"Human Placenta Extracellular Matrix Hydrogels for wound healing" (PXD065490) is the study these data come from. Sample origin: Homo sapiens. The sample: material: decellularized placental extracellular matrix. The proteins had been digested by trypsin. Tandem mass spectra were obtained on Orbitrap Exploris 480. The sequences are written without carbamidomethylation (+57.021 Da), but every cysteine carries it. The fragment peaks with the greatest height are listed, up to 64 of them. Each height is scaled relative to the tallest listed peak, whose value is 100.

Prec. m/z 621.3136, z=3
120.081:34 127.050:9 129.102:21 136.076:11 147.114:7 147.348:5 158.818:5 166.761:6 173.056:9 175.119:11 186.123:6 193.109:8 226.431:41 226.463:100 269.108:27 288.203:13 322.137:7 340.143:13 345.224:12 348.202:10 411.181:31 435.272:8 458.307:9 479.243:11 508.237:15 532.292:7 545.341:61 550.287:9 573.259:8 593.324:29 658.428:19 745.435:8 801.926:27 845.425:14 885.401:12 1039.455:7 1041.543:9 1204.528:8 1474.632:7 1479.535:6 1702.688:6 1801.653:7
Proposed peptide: GDSPMRPNSDFISLGLR
Confidence in the match: 99%
Alternatives: none found
Error: +2.0 ppm | Share of listed intensity explained: 29% | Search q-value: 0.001 | Organism: Homo sapiens | Observed mass: 1860.919 Da
Assigned peaks:
175.119,y_1
288.203,y_2
345.224,y_3
458.307,y_4
545.341,y_5
658.428,y_6
801.926,y_14++
173.056,b_2
120.081,immonium F